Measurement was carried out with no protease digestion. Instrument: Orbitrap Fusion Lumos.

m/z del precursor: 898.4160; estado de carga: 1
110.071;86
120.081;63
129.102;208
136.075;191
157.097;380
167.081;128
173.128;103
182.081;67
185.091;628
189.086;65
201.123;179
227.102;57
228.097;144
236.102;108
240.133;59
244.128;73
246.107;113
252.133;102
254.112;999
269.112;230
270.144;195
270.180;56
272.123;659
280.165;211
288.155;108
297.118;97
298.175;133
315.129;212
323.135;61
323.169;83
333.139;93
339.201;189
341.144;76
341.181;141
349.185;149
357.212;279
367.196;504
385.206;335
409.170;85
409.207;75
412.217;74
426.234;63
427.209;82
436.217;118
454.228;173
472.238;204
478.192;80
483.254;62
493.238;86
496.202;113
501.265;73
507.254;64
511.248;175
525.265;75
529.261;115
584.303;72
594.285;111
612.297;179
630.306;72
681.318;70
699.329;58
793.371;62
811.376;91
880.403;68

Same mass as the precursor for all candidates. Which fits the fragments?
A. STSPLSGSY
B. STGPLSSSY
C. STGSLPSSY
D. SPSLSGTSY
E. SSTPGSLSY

Option D: SPSLSGTSY. Compare the matched b and y ions: 5 for A, 6 for B, 7 for C, 9 for D and 4 for E.

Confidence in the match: almost certain, 99%
Identified fragments:
- 136.075: immonium Y
- 157.097: a2
- 173.128: internal SL-CO
- 182.081: y1
- 185.091: b2
- 189.086: internal TS
- 201.123: internal SL
- 228.097: internal SGT-H2O
- 244.128: a3
- 246.107: internal SGT
- 269.112: y2
- 270.144: internal SLS-H2O
- 272.123: b3
- 280.165: internal PSL-H2O
- 288.155: internal SLS
- 298.175: internal PSL
- 333.139: internal SGTS
- 357.212: a4
- 367.196: b4-H2O
- 385.206: b4
- 409.170: y4-H2O
- 454.228: b5-H2O
- 472.238: b5
- 496.202: y5-H2O
- 501.265: a6
- 511.248: b6-H2O
- 529.261: b6
- 612.297: b7-H2O
- 630.306: b7
- 699.329: b8-H2O
- 793.371: y8-H2O
- 811.376: y8
- 880.403: prec-H2O